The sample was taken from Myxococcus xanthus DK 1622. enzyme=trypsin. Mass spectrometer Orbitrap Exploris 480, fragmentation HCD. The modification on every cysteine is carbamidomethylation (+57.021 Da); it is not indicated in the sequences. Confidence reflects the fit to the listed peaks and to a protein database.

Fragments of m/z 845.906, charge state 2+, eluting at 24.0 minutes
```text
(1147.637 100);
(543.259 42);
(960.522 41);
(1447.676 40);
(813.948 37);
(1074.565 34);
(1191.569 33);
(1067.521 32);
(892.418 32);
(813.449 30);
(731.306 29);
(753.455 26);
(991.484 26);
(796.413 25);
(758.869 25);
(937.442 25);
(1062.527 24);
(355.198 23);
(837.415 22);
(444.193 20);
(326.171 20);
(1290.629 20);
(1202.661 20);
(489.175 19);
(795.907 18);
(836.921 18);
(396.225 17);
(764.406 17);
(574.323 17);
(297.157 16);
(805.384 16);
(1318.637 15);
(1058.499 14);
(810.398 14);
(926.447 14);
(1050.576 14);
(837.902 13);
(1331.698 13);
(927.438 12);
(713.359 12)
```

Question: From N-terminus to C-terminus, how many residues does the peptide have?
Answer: The peptide is 15 residues long.

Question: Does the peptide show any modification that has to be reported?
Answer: None to report.

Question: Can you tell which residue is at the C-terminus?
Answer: K = lysine.

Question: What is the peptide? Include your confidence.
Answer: SSPEVEAVSGQYFYK
Confidence: secure, 99%

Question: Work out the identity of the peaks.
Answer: 758.87: y13 2+ | 805.38: y6 | 892.42: y7 | 991.48: y8 | 1062.53: y9 | 1191.57: y10 | 1290.63: y11

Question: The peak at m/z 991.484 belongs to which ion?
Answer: Peak at m/z 991.484, assigned y8: the last 8 residues (VSGQYFYK), charge 1+.

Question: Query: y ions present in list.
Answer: y6, y7, y8, y9, y10, y11 and y13.

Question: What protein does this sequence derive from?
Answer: Oxidoreductase, short chain dehydrogenase/reductase family (MXAN_0865, Q1DDZ7), residues 235 to 249.